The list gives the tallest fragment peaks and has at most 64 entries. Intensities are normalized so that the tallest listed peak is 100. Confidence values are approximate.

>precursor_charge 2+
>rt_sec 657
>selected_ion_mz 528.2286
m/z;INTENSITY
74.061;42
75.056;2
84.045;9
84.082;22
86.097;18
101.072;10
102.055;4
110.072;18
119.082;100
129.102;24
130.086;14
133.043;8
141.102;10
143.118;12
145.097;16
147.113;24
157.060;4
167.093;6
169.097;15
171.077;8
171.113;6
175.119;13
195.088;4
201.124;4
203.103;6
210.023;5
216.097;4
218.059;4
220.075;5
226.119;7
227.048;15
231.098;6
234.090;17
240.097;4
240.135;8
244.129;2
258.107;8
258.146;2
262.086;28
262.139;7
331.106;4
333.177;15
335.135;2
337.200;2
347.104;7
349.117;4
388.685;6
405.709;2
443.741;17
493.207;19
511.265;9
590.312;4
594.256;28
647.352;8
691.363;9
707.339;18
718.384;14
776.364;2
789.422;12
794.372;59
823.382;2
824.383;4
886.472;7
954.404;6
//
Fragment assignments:
147.113 → y1 +K
333.177 → y3 +GE
493.207 → y4 +C[Carbamidomethyl]
594.256 → y5 +T
707.339 → y6 +L
794.372 → y7 +S
954.404 → y8 +C[Carbamidomethyl]
262.086 → b2 +TC[Carbamidomethyl]
349.117 → b3 +S
129.102 → y1-H2O
130.086 → y1-NH3
258.146 → y2-H2O
776.364 → y7-H2O
388.685 → y7-H2O^2
331.106 → b3-H2O
74.061 → a1
234.090 → a2
347.104 → internal C[Carbamidomethyl]GE
84.045 → imm E-H2O
84.082 → imm K-NH3
86.097 → imm L/I
102.055 → imm E
133.043 → imm C(cam)
Best candidate: TC[Carbamidomethyl]SLTC[Carbamidomethyl]GEK
ID confidence: 0.99
Modifications: carbamidomethylation on C2 and carbamidomethylation on C6; Elemental formula: C40H70N12O17S2; Calculated monoisotopic mass: 1054.4423 Da; Error: +0.3 ppm; Share of listed intensity explained: 49%; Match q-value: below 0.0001; Observed mass: 1054.443 Da

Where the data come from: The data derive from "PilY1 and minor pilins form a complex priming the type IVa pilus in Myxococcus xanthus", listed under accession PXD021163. Taxonomy: Myxococcus xanthus DK 1622. Recorded for this sample: strain: DK1622 derivative. The protein sample was treated with trypsin for digestion. Note that the instrument was Q Exactive.